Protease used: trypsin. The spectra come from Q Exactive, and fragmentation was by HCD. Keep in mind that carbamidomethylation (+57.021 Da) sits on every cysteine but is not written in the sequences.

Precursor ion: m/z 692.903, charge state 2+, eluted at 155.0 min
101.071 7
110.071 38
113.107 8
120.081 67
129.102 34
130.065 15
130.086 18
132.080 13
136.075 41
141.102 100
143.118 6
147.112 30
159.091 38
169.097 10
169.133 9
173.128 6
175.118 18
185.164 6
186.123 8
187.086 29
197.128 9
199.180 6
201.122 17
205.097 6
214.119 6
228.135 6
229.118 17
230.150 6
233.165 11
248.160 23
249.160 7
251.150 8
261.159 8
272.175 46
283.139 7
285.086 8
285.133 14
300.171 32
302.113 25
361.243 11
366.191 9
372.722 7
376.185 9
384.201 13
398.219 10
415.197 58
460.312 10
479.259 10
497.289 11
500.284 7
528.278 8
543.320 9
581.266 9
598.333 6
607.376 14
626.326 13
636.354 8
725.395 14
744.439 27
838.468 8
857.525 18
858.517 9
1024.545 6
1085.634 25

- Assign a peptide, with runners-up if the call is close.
  LWDIIHFVLTK
Confidence: firm

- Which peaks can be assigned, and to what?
  110.071: H immonium, 120.081: F immonium, 129.102: y1-H2O, 130.086: y1-NH3, 147.112: y1, 159.091: W immonium, 201.122: DI-CO internal, 229.118: DI internal, 230.150: y2-H2O, 248.160: y2, 251.150: IH internal, 272.175: a2, 285.133: HF internal, 300.171: b2, 302.113: WD internal, 361.243: y3, 372.722: y6(2+), 384.201: HFV internal, 398.219: IHF internal, 415.197: b3, 460.312: y4, 479.259: DIIH internal, 497.289: IHFV internal, 500.284: a4, 528.278: b4, 543.320: y9(2+), 607.376: y5, 636.354: y10(2+), 744.439: y6, 857.525: y7, 1024.545: b8, 1085.634: y9

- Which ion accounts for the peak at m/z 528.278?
  The signal at m/z 528.278 corresponds to b4, namely the first 4 residues (LWDI), charge 1+.

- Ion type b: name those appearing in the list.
  b2, b3, b4 and b8.

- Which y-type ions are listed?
  y1, y2, y3, y4, y5, y6, y7, y9 and y10.

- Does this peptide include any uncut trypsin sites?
  Missed cleavages: none.